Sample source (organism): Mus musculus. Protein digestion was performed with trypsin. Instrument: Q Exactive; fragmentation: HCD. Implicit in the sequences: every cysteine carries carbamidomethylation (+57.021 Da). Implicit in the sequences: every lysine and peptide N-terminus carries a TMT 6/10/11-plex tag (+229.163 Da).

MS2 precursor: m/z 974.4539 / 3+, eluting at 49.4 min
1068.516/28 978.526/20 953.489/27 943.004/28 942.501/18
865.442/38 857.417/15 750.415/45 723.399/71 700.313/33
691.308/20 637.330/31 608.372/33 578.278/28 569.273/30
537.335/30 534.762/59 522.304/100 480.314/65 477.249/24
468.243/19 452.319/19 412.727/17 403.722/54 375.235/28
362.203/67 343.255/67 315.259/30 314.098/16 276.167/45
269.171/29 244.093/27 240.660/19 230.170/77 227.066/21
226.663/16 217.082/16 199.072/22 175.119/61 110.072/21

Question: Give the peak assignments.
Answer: 175.119 y(1) +R, 276.167 y(2) +T, 375.235 y(3) +V, 522.304 y(4) +F, 637.330 y(5) +D, 750.415 y(6) +L, 865.442 y(7) +D, 978.526 y(8) +L, 343.255 b(1) +L, 480.314 b(2) +H, 240.660 b(2)²⁺, 537.335 b(3) +G, 269.171 b(3)²⁺, 608.372 b(4) +A, 723.399 b(5) +D, 362.203 b(5)²⁺, 412.727 b(6)²⁺ +T, 953.489 b(7) +E, 477.249 b(7)²⁺, 1068.516 b(8) +D, 534.762 b(8)²⁺, 578.278 b(9)²⁺ +S, 700.313 b(11)²⁺ +ED, 403.722 b(6)-H2O²⁺, 468.243 b(7)-H2O²⁺, 569.273 b(9)-H2O²⁺, 691.308 b(11)-H2O²⁺, 315.259 a(1), 452.319 a(2), 199.072 internal DT-H2O, 217.082 internal DT, 244.093 internal DQ, 110.072 immonium H, 230.170 tag ion

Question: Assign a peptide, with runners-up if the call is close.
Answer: LHGADTEDSEDQAANCLDLDFVTR
Chance of being right: 0.99

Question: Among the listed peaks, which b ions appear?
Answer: b1, b2, b3, b4, b5, b6, b7, b8, b9 and b11.